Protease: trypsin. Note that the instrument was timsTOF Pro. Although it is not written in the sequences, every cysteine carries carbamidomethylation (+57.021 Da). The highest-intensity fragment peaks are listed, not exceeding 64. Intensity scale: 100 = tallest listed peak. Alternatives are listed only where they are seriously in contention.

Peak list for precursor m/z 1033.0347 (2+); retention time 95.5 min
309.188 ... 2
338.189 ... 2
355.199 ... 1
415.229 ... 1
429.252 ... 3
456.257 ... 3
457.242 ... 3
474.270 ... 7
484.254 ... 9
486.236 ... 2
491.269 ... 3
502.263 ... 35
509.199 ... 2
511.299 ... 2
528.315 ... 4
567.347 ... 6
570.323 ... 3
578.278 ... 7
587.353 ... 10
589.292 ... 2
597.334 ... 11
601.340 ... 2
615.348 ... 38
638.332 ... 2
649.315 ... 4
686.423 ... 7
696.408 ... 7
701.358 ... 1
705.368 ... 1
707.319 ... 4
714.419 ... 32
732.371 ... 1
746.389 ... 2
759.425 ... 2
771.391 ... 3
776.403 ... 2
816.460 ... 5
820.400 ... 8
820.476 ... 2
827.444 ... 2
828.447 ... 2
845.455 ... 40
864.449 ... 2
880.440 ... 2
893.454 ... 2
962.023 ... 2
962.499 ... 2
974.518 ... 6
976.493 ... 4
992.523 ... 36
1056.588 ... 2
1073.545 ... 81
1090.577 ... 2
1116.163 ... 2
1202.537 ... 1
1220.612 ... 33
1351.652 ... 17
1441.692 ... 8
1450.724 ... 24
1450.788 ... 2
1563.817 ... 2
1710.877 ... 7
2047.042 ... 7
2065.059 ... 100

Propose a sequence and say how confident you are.
SGPLFIVMFPGVIESGSEAK
Reliability: 99%

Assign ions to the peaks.
578.278 = y6+, 707.319 = y7+, 820.400 = y8+, 976.493 = y10+, 1073.545 = y11+, 1220.612 = y12+, 1351.652 = y13+, 1450.724 = y14+, 1563.817 = y15+, 1710.877 = y16+, 355.199 = b4+, 502.263 = b5+, 615.348 = b6+, 714.419 = b7+, 845.455 = b8+, 992.523 = b9+, 484.254 = b5-H2O+, 597.334 = b6-H2O+, 696.408 = b7-H2O+, 827.444 = b8-H2O+, 974.518 = b9-H2O+, 474.270 = a5+, 587.353 = a6+, 686.423 = a7+, 2065.059 = prec+, 491.269 = FIVM internal

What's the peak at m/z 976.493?
You are looking at y10+ at m/z 976.493, which corresponds to the last 10 residues (GVIESGSEAK), charge 1+.

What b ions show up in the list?
b4, b5, b6, b7, b8 and b9.